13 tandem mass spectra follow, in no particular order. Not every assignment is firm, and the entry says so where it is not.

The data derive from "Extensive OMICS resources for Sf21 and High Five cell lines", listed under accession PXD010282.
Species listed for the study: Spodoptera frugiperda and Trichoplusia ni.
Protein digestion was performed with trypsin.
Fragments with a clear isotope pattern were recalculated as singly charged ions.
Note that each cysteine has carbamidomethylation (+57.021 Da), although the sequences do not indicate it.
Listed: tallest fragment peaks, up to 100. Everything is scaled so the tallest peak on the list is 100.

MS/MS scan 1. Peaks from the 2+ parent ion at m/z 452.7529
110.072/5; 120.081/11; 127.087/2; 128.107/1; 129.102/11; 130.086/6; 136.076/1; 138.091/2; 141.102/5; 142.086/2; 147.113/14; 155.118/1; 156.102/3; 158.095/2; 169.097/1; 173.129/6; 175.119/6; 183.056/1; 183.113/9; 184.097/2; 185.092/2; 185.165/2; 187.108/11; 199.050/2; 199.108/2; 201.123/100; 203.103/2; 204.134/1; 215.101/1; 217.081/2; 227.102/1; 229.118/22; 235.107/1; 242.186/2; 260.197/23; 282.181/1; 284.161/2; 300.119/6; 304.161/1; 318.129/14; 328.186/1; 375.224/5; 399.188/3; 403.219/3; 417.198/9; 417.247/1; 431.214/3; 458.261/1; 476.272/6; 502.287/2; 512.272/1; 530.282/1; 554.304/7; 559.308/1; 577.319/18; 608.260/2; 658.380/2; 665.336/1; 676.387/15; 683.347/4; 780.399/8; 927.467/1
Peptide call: DLVTTDIK
P(correct): 98%
Theoretical neutral mass: 903.4913 Da | Share of listed intensity explained: 70% | Measured neutral mass: 903.491 Da
Peak labels: 129.102 -> y1-18, 130.086 -> y1-17, 147.113 -> y1, 185.092 -> int TT-18, 201.123 -> a2, 203.103 -> int TT, 217.081 -> int TD, 229.118 -> b2, 242.186 -> y2-18, 260.197 -> y2, 300.119 -> int TTD-18, 318.129 -> int TTD, 328.186 -> b3, 375.224 -> y3, 417.198 -> int VTTD, 431.214 -> int TTDI, 458.261 -> y4-18, 476.272 -> y4, 502.287 -> a5, 512.272 -> b5-18, 530.282 -> b5, 559.308 -> y5-18, 577.319 -> y5, 658.380 -> y6-18, 676.387 -> y6

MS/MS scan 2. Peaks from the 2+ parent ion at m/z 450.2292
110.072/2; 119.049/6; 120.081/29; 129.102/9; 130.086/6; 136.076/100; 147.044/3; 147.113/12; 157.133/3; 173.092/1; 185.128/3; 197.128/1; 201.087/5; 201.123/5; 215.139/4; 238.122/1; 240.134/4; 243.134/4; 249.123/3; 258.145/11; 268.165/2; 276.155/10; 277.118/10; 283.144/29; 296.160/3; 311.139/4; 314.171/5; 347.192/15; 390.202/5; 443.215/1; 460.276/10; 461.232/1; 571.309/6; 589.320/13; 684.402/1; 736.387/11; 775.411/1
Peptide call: YFELAEK
P(correct): 95%
Theoretical neutral mass: 898.4436 Da | Share of listed intensity explained: 92% | Measured neutral mass: 898.444 Da
Peak labels: 120.081 -> Imm-F, 129.102 -> y1-18, 130.086 -> y1-17, 136.076 -> Imm-Y, 147.113 -> y1, 157.133 -> int LA-28, 173.092 -> int AE-28, 185.128 -> int LA, 201.087 -> int AE, 215.139 -> int EL-28, 243.134 -> int EL, 249.123 -> int FE-28, 258.145 -> y2-18, 276.155 -> y2, 277.118 -> int FE, 283.144 -> a2, 296.160 -> int ELA-18, 311.139 -> b2, 314.171 -> int ELA, 347.192 -> y3, 390.202 -> int FEL, 443.215 -> int ELAE, 460.276 -> y4, 571.309 -> y5-18, 589.320 -> y5, 736.387 -> y6

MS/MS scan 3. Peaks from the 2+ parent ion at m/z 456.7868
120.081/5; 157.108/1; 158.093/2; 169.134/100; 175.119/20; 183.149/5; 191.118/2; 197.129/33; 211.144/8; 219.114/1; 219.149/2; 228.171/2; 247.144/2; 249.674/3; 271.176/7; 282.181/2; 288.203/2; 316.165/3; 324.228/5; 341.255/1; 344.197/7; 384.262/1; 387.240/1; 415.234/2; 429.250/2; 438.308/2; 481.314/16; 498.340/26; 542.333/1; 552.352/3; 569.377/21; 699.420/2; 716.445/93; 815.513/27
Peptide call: no peptide assigned
Measured neutral mass: 911.559 Da

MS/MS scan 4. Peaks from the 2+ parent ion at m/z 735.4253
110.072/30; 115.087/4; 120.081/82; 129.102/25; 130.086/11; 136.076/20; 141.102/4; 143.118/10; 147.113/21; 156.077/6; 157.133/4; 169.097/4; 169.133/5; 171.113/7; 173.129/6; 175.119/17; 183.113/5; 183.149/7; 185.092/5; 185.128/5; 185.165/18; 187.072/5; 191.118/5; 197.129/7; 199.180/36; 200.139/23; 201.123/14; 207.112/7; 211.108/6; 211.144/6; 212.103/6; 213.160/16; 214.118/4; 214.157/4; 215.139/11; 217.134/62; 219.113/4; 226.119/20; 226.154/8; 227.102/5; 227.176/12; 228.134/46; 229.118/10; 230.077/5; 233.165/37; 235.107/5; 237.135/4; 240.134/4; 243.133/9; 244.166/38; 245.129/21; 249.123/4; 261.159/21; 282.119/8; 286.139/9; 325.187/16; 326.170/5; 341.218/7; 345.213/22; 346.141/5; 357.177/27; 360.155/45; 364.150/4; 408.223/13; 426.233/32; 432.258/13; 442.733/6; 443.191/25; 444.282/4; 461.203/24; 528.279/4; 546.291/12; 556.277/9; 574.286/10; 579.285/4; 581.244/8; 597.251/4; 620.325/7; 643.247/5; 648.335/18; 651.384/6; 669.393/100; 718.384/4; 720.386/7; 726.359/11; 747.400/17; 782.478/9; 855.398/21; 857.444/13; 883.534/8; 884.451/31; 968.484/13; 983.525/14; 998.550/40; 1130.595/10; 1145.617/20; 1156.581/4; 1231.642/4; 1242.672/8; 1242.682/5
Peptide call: none found
Measured neutral mass: 1468.836 Da

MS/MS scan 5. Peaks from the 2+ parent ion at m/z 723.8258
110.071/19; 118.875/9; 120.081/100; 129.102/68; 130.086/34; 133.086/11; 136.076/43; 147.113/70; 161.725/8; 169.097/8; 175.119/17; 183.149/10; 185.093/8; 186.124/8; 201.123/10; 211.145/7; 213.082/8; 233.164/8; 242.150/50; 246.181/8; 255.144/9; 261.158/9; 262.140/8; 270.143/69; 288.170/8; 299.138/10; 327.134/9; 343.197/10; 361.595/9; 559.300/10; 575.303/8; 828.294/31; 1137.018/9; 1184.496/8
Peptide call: no reliable match
Measured neutral mass: 1445.637 Da

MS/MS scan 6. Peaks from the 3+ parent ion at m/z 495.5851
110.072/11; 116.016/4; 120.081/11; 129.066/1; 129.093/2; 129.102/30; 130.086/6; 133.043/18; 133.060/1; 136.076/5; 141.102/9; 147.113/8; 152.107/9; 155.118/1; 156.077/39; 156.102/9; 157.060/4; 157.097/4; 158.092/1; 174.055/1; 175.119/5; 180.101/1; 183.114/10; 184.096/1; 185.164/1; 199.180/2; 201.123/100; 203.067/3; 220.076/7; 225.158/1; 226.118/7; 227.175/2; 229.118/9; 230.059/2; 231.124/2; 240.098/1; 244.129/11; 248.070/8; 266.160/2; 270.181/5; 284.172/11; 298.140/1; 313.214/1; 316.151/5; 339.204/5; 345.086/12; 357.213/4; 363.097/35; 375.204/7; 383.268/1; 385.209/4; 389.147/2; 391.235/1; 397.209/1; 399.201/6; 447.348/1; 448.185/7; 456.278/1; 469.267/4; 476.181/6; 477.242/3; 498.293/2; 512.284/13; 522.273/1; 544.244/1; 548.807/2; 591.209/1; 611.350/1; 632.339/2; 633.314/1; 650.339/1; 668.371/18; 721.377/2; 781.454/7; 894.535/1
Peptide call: no peptide assigned
Measured neutral mass: 1483.733 Da

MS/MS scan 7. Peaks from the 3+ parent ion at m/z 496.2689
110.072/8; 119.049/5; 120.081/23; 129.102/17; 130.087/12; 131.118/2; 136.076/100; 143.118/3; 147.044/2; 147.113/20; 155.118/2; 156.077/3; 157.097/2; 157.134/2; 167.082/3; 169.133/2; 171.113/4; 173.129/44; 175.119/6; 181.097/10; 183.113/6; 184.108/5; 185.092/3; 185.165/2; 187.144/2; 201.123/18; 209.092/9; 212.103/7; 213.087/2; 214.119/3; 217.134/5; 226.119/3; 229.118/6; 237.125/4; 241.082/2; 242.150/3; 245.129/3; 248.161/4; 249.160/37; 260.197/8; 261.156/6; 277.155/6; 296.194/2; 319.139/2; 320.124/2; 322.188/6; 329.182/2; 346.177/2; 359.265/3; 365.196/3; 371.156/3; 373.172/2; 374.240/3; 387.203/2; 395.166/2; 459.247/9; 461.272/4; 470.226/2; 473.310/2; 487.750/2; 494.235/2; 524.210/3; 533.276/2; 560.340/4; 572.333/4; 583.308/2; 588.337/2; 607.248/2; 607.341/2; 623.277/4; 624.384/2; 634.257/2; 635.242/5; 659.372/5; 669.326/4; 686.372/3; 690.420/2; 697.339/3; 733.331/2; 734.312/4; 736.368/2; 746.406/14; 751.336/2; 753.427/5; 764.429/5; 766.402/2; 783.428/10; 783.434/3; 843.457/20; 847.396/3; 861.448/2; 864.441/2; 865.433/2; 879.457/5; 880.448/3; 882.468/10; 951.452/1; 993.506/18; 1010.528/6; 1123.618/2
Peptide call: YLSLQEEQHVLK
P(correct): 99%
Theoretical neutral mass: 1485.7827 Da | Share of listed intensity explained: 42% | Organism: Spodoptera frugiperda | Measured neutral mass: 1485.785 Da
Peak labels: 110.072 -> Imm-H, 129.102 -> y1-18, 130.087 -> y1-17, 136.076 -> Imm-Y, 147.113 -> y1, 249.160 -> a2, 260.197 -> y2, 277.155 -> b2, 329.182 -> int SLQ, 346.177 -> b3-18, 359.265 -> y3, 365.196 -> int QHV, 395.166 -> int EQH, 494.235 -> int EQHV, 524.210 -> int EEQH, 624.384 -> y5, 753.427 -> y6, 882.468 -> y7, 993.506 -> y8-17, 1010.528 -> y8, 1123.618 -> y9

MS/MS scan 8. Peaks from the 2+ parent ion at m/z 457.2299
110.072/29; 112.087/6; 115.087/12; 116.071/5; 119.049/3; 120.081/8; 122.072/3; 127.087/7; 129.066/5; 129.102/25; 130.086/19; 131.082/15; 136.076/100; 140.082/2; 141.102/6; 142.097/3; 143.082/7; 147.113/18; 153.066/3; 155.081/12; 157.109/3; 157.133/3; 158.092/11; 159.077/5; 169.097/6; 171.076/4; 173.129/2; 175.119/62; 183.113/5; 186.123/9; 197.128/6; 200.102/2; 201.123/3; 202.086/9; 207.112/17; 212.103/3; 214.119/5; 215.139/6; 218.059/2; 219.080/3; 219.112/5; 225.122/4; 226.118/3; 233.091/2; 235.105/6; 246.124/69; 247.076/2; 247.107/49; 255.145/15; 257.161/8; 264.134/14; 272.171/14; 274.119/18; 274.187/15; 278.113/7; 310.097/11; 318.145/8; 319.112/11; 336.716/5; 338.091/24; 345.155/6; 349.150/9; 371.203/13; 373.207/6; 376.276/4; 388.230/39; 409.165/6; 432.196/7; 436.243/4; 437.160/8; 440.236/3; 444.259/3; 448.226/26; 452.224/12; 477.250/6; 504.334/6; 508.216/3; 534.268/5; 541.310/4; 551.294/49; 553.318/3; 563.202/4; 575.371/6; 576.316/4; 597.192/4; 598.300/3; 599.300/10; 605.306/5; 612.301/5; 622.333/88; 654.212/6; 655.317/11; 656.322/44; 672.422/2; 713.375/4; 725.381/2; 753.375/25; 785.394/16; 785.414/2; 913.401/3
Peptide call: QYAYNVR
P(correct): 98%
Theoretical neutral mass: 912.4454 Da | Share of listed intensity explained: 41% | Measured neutral mass: 912.445 Da
Peak labels: 112.087 -> Imm-R-17, 136.076 -> Imm-Y, 157.109 -> y1-18, 158.092 -> y1-17, 175.119 -> y1, 257.161 -> y2-17, 264.134 -> a2, 274.119 -> b2-18, 274.187 -> y2, 345.155 -> b3-18, 349.150 -> int AYN, 371.203 -> y3-17, 388.230 -> y3, 448.226 -> parent-18(2+), 508.216 -> b4-18, 534.268 -> y4-17, 551.294 -> y4, 605.306 -> y5-17, 622.333 -> y5, 785.394 -> y6

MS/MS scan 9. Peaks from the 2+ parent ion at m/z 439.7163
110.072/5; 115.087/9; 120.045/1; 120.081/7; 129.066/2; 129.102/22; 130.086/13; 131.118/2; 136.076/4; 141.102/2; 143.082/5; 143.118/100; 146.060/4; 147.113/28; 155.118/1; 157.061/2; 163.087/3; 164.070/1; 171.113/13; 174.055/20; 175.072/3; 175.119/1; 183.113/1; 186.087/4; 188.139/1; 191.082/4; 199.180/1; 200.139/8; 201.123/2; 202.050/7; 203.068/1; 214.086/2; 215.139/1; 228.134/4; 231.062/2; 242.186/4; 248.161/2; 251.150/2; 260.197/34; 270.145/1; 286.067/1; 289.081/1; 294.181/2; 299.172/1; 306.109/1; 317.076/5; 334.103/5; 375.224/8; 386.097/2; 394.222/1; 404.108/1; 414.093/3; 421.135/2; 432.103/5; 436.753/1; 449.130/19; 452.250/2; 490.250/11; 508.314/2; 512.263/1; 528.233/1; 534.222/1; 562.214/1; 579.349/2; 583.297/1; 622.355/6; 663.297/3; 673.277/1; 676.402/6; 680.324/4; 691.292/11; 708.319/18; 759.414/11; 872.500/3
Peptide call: unknown
Measured neutral mass: 877.418 Da

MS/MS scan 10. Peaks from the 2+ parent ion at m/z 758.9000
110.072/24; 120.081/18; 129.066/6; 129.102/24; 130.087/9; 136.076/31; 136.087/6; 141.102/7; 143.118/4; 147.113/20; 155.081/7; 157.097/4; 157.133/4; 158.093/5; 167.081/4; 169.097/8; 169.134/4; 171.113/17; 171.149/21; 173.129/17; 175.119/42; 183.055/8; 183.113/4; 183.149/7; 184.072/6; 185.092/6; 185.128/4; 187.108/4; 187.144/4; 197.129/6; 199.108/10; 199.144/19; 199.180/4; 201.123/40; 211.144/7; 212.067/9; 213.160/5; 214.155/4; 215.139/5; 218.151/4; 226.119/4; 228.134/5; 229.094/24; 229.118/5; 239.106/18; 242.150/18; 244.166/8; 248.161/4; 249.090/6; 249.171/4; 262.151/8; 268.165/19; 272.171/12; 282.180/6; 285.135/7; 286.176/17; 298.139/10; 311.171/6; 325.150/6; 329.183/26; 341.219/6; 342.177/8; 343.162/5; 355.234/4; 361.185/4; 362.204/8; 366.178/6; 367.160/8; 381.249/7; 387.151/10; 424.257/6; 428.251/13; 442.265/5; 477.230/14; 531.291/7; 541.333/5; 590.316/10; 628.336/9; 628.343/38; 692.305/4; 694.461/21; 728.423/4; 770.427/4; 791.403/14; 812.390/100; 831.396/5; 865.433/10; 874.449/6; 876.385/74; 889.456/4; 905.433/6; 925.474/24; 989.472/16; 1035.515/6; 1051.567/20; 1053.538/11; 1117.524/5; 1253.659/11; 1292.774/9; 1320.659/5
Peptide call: unknown
Measured neutral mass: 1515.785 Da

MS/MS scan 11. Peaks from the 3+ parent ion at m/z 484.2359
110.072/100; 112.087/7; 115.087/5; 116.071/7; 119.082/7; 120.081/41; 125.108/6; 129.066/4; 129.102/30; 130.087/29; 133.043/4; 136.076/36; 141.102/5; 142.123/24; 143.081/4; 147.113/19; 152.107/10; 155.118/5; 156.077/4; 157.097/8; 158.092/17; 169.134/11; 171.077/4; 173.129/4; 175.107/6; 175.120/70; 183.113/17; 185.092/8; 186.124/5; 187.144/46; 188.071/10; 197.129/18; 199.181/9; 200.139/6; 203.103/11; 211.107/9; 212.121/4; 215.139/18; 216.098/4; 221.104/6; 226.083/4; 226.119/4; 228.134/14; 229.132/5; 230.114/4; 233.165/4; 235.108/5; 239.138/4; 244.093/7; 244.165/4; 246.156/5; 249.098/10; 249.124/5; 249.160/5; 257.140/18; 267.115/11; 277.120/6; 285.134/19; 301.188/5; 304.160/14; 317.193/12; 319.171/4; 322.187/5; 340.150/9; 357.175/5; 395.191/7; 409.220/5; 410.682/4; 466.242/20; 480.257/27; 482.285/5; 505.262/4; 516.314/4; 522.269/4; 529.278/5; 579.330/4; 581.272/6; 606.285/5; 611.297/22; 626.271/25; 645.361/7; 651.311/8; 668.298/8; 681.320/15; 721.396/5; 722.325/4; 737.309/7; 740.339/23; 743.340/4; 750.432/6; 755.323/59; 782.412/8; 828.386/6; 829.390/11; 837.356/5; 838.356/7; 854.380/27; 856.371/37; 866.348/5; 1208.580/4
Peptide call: no reliable match
Measured neutral mass: 1449.686 Da

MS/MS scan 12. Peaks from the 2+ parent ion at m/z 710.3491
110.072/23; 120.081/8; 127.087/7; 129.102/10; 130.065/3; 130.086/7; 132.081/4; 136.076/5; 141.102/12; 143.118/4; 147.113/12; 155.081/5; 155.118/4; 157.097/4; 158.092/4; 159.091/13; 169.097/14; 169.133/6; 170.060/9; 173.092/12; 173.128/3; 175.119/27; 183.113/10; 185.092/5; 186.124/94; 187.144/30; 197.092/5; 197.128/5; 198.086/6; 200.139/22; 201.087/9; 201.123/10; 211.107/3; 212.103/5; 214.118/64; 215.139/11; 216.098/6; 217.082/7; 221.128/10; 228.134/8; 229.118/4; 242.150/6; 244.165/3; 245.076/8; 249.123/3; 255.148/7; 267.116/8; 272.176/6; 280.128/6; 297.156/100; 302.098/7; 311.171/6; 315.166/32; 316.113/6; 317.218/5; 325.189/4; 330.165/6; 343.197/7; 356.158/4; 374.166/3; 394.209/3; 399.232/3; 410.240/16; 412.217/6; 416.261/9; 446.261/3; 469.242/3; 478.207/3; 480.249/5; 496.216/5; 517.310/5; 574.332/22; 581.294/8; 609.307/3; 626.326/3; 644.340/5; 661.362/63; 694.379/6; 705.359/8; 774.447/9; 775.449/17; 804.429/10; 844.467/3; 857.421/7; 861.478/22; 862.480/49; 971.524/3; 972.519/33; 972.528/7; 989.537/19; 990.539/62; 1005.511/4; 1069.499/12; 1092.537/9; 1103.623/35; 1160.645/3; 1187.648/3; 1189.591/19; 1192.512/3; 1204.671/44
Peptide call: unidentified
Measured neutral mass: 1418.684 Da

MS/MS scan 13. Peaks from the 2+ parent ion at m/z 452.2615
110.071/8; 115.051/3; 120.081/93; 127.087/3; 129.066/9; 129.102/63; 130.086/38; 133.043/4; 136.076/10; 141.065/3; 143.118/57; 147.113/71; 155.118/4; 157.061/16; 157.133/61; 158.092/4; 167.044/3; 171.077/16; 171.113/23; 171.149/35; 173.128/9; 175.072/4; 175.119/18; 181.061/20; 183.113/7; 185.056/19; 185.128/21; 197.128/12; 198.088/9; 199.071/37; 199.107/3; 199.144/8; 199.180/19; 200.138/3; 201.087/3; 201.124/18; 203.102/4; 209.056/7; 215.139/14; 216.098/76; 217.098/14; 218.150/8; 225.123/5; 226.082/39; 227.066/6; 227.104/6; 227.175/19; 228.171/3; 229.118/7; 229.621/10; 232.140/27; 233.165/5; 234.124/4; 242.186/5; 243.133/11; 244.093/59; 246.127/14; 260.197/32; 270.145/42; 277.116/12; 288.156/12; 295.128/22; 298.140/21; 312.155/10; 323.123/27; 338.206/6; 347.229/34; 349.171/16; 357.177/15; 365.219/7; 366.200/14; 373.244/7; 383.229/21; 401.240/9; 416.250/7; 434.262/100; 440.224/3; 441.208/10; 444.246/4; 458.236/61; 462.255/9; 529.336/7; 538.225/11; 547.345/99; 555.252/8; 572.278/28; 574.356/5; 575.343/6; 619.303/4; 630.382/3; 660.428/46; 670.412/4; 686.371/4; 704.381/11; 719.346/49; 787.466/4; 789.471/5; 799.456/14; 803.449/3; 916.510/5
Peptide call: NEIISSLK
P(correct): 99%
Theoretical neutral mass: 902.5073 Da | Share of listed intensity explained: 41% | Measured neutral mass: 902.508 Da
Peak labels: 129.102 -> y1-18, 130.086 -> y1-17, 147.113 -> y1, 216.098 -> a2, 217.098 -> a2+i, 226.082 -> b2-18, 227.066 -> b2-17, 242.186 -> y2-18, 244.093 -> b2, 260.197 -> y2, 270.145 -> int ISS-18, 288.156 -> int ISS, 347.229 -> y3, 357.177 -> b3, 401.240 -> int IISS, 416.250 -> y4-18, 434.262 -> y4, 529.336 -> y5-18, 547.345 -> y5, 660.428 -> y6, 789.471 -> y7